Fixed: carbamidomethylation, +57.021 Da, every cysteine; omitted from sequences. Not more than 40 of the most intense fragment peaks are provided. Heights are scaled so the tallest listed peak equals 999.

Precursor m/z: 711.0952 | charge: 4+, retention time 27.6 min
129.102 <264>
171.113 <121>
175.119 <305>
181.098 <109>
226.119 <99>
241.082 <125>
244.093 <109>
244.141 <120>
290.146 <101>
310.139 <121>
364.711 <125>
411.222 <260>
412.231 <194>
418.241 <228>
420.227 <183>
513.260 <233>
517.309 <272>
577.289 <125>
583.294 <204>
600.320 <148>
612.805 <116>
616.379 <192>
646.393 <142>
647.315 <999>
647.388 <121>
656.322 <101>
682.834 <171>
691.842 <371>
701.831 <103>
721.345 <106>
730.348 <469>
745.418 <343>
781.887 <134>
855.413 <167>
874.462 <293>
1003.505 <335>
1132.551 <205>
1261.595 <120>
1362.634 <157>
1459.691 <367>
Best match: RSPAGNKQADGAASAPTEEEEEVVKDR (prob. 99%)
Monoisotopic mass: 2840.3537 Da; Protein's organism: Homo sapiens; Measured neutral mass: 2840.352 Da; Residues whose order the peaks leave open: R1-S2, P3-A4, G5-N6, K7-Q8, A9-D10, G11-A12
Marked peaks: y1 +R (175.119), y2 +D (290.146), y3 +K (418.241), y4 +V (517.309), y5 +V (616.379), y6 +E (745.418), y7 +E (874.462), y8 +E (1003.505), y9 +E (1132.551), y10 +E (1261.595), y11 +T (1362.634), y12 +P (1459.691), y12(2+) (730.348), b2 +RS (244.141), b4 +PA (412.231), b6 +GN (583.294), b8(2+) +KQ (420.227), b10(2+) +AD (513.260), b12(2+) +GA (577.289), b13(2+) +A (612.805), b14(2+) +S (656.322), b15(2+) +A (691.842), b18(2+) +PTE (855.413), y12-H2O(2+) (721.345), b8-H2O(2+) (411.222), b14-H2O(2+) (647.315), b15-H2O(2+) (682.834), b17-H2O(2+) (781.887), int. PAG (226.119), int. ADG (244.093)

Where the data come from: Taxon: Homo sapiens. Conditions of this sample: clinical group: histologically normal; time: fetal; material: ovary; extract: basic reversed-phase peptide fractionation; method: basic reversed-phase fractionation, LTQ Orbitrap Elite; fraction: 03. Proteins were cut into peptides with trypsin. Fragmentation: HCD.